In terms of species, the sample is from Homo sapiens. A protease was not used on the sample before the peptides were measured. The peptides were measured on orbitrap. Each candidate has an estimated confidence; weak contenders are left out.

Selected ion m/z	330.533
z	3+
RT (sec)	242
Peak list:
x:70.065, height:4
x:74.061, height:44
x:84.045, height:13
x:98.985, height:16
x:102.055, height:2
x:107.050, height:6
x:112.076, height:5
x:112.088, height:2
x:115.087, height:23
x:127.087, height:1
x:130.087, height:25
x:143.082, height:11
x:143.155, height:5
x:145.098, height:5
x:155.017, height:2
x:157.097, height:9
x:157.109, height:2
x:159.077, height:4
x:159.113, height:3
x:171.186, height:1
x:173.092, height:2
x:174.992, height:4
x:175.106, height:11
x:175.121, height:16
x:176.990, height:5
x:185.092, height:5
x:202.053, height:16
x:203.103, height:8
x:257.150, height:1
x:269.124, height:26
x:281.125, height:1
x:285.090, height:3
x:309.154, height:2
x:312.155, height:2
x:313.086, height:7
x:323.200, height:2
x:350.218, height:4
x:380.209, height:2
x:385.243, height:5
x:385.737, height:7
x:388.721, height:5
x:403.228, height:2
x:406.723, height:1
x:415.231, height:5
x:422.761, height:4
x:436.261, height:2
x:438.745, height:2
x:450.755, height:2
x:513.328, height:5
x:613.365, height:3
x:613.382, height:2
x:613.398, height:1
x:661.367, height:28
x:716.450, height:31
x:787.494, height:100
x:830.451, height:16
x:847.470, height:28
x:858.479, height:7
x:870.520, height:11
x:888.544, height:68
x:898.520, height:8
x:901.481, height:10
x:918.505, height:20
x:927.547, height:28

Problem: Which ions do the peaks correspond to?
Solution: 175.121: y1 +R; 716.450: y6; 787.494: y7 +A; 888.544: y8 +T; 203.103: b2 +TT; 157.109: y1-H2O; 513.328: y4-NH3; 350.218: y6-NH3++; 385.243: y7-H2O++; 385.737: y7-NH3++; 870.520: y8-H2O; 436.261: y8-NH3++; 185.092: b2-H2O; 74.061: a1; 175.106: a2; 145.098: int. TA-CO; 159.077: int. AS; 173.092: int. TA; 112.088: imm. R-NH3

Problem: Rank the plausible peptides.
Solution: TTASVARKR - 95%

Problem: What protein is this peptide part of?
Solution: Abnormal spindle-like microcephaly-associated protein (ASPM, Q8IZT6), residues 567 to 575.